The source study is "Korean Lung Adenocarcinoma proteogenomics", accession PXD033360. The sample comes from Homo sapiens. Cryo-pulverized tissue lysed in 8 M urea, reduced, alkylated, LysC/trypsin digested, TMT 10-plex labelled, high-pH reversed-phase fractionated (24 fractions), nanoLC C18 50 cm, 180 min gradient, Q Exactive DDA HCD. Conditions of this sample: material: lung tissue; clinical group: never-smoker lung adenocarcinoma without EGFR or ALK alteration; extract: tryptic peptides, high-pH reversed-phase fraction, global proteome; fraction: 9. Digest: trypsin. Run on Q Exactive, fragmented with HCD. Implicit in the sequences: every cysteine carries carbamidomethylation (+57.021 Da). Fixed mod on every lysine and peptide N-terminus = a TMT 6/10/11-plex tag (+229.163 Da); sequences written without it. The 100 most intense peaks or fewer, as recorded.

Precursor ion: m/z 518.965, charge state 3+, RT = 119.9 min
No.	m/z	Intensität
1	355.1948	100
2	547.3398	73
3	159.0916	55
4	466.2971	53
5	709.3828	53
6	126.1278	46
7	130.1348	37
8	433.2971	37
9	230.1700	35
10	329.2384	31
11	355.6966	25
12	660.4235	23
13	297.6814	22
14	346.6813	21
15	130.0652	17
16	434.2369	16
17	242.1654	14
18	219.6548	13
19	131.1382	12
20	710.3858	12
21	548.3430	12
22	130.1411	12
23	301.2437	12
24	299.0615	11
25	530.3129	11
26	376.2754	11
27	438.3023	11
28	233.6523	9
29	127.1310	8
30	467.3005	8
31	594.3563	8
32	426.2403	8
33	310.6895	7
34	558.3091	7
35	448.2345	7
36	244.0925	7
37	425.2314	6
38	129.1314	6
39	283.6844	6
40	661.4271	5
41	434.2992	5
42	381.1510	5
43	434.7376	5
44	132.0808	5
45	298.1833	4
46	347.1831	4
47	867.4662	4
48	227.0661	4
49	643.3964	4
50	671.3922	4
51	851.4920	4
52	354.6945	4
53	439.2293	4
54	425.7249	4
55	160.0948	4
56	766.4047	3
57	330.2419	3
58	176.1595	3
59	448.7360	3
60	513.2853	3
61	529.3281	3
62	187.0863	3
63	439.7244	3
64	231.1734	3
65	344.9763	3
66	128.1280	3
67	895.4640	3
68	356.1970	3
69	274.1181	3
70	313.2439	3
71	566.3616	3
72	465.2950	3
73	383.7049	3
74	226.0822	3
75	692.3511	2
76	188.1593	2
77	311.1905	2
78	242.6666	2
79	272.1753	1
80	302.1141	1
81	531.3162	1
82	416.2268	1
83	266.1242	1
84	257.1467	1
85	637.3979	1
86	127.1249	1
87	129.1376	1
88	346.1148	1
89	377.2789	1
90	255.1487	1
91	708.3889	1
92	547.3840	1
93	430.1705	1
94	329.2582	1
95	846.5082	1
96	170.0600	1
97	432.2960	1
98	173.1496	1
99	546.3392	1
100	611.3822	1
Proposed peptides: {"VHQDWLNGK": "very high"}
Mods: only the fixed ones | Chemical formula: C65[13C]8H113N17[15N]2O18 | Bonds covered: 8 of 8 | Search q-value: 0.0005 | Organism: Homo sapiens | Precursor neutral mass: 1553.873 Da | Peptide ends: one end was not made by the enzyme
Peaks accounted for:
  376.2754 y1
  433.2971 y2
  547.3398 y3
  660.4235 y4
  846.5082 y5
  329.2384 b1
  466.2971 b2
  233.6523 b2^2
  594.3563 b3
  297.6814 b3^2
  709.3828 b4
  355.1948 b4^2
  895.4640 b5
  448.2345 b5^2
  529.3281 y3-H2O
  530.3129 y3-NH3
  643.3964 y4-NH3
  692.3511 b4-NH3
  346.6813 b4-NH3^2
  439.2293 b5-H2O^2
  439.7244 b5-NH3^2
  301.2437 a1
  438.3023 a2
  566.3616 a3
  867.4662 a5
  513.2853 precursor-NH3^3
  244.0925 int QD
  266.1242 int HQ
  274.1181 int DW-CO
  302.1141 int DW
  381.1510 int HQD
  430.1705 int QDW
  159.0916 immonium W
  230.1700 tag ion
  126.1278 reporter
  127.1249 reporter
  127.1310 reporter
  128.1280 reporter
  129.1314 reporter
  129.1376 reporter
  130.1348 reporter
  130.1411 reporter
  131.1382 reporter
  160.0948 immonium W iso1
  231.1734 tag ion iso1
  298.1833 b3^2 iso1
  330.2419 b1 iso1
  347.1831 b4-NH3^2 iso1
  355.6966 b4^2 iso1
  356.1970 b4^2 iso2
  377.2789 y1 iso1
  434.2992 y2 iso1
  448.7360 b5^2 iso1
  467.3005 b2 iso1
  531.3162 y3-NH3 iso1
  548.3430 y3 iso1
  661.4271 y4 iso1
  710.3858 b4 iso1